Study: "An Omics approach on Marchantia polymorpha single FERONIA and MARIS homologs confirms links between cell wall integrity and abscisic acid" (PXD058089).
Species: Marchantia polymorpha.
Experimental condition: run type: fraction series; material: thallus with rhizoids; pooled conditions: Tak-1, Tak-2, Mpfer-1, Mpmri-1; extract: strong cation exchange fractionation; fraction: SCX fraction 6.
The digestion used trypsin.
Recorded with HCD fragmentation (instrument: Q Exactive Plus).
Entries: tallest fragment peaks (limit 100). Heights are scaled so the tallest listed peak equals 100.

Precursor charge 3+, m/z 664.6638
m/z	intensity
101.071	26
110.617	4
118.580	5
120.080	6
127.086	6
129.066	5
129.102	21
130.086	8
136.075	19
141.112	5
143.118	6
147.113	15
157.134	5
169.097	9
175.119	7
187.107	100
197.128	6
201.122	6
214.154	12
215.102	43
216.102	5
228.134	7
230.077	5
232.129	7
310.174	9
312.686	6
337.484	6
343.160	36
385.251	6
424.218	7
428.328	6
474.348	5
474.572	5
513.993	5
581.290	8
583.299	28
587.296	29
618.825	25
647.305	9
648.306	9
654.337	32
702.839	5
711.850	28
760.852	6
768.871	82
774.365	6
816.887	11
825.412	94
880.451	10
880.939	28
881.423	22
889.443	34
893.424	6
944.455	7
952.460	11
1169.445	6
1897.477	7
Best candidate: DVQLNDAAGRPATASTGGYK [0.99]
Chemical formula: C83H134N26O31; Theoretical neutral mass: 1990.9708 Da; Error: -0.6 ppm; Matched intensity: 66%; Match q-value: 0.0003; Protein match: Nicalin (AXG93_1748s1170, A0A176VKH5); Position in protein: 170-189; Order not fixed by the main ion series: D1-V2, G9-T16
Peaks accounted for:
101.071	Q immonium
129.066	AG internal
129.102	y1-H2O
130.086	y1-NH3
136.075	Y immonium
147.113	y1
169.097	PA internal
187.107	a2
215.102	b2
228.134	VQ internal
230.077	ND internal
310.174	y2
343.160	b3
424.218	y4
583.299	y12 2+
654.337	y14 2+
702.839	y15-H2O 2+
711.850	y15 2+
768.871	y16 2+
825.412	y17 2+
889.443	y18 2+